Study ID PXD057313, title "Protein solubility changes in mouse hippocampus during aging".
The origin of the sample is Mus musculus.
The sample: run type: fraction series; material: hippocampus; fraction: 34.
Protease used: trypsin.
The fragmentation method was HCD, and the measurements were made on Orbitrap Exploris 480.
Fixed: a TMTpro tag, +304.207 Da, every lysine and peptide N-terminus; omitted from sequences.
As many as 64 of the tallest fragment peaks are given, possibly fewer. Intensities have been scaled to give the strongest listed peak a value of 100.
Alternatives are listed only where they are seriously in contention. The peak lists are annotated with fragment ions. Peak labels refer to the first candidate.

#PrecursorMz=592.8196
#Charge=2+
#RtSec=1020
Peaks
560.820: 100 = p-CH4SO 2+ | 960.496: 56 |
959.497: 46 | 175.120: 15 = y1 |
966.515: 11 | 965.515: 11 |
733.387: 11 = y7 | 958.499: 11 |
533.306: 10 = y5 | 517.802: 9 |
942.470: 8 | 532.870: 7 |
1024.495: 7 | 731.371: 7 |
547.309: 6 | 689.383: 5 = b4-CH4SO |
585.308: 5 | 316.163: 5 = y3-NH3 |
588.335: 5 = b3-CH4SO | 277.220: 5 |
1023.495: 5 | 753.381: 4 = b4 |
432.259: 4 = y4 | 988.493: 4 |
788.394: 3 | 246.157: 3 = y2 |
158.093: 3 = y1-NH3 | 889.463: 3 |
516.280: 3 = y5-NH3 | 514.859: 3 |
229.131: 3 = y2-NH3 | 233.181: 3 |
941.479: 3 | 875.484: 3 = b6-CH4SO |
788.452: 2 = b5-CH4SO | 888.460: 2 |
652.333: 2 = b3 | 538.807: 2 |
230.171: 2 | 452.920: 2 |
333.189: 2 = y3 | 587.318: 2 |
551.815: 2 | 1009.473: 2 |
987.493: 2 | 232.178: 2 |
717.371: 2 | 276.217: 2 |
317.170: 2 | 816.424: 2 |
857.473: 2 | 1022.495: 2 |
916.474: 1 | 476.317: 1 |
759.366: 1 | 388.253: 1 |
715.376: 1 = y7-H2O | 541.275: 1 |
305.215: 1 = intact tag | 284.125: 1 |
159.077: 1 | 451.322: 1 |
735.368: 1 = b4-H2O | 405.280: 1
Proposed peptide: M(ox)AETVSAR, near certain
Modifications: oxidation on M1 | Chemical formula: C42[13C]7H86N12[15N]2O17S | Monoisotopic mass: 1183.6192 Da | Error: +4.6 ppm | Cleavages seen: 6 of 7 | From protein: G protein-regulated inducer of neurite outgrowth 1 (Gprin1, Q3UNH4) | Observed mass: 1183.625 Da | Stretches of unproven order: A2-E3